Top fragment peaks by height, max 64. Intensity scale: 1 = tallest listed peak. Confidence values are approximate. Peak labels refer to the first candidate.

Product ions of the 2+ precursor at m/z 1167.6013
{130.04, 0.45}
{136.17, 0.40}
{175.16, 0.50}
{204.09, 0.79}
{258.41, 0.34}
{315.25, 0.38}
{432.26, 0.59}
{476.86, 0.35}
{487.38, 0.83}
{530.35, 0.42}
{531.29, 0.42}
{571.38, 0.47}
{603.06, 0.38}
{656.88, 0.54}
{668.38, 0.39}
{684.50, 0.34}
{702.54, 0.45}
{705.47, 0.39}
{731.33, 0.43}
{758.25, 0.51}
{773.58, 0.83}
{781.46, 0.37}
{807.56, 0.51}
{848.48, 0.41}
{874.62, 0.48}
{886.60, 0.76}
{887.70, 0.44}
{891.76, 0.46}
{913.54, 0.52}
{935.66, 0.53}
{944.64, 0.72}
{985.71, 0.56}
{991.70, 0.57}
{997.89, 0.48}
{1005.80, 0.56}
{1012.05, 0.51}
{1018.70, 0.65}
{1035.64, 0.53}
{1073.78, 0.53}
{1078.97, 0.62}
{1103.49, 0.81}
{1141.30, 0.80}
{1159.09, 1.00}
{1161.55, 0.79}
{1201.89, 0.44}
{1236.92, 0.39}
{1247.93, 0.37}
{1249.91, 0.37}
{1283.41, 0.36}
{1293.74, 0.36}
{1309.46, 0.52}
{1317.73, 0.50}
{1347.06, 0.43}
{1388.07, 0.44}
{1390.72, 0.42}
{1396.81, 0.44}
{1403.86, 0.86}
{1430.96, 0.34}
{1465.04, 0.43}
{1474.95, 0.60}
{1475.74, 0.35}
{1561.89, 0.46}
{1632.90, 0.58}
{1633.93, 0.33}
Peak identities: {"y1": 175.16, "y3": 432.26, "y4": 531.29, "y7": 886.60, "y8": 985.71, "y10": 1201.89, "y12": 1403.86, "y13": 1474.95, "y14": 1561.89, "y14++": 781.46, "y15": 1632.90, "b7": 702.54, "b11": 1018.70, "b7-H2O": 684.50, "b8 or y6": 773.58, "precursor-H2O++": 1159.09, "y7 M+1": 887.70, "y15 M+1": 1633.93}
What it could be:
#1 GLAITFVASASDSEVLNQVQER (0.99)
Mods: none
Elemental formula: C100H164N28O36
Error: +0.7 ppm
Cleavages seen: 11 of 21
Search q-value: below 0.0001
Measured neutral mass: 2333.188 Da
Order not fixed by the main ion series: G1-V7, S13-E14, L16-Q18, Q20-E21

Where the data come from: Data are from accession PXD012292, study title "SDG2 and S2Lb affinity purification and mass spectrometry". The analysed material came from Arabidopsis thaliana. Conditions of this sample: material: seedlings; time: 10 days old. Cleaved with trypsin. Spectra were acquired on Orbitrap Fusion. MS2 resolution: low (0.5 m/z tolerance).